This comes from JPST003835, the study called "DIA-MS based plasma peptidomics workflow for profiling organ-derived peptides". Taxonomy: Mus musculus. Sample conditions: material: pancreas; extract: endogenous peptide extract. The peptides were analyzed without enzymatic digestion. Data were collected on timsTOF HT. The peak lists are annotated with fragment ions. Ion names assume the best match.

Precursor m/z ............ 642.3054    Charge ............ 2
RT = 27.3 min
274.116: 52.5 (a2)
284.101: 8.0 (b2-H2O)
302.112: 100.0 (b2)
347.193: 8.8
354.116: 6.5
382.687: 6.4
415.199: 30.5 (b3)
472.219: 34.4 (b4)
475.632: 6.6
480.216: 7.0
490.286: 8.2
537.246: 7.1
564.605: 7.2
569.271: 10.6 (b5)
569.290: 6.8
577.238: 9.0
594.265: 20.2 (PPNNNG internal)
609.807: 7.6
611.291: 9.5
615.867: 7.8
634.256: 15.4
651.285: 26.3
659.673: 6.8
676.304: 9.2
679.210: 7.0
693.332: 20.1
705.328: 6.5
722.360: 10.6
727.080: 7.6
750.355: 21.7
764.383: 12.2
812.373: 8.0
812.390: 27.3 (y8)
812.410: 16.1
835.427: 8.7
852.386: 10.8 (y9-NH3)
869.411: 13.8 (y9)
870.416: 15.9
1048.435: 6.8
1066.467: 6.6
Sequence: DWIGPPNNNGVT
Confidence: 90%
Mods: none
Formula: C56H82N16O19
Calculated mass: 1282.5942 Da
Matched intensity: 50%
Backbone bonds with an ion: 4 of 11
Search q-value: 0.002
Neutral mass: 1282.596 Da
Order not shown by the fragments: D1-W2, P6-T12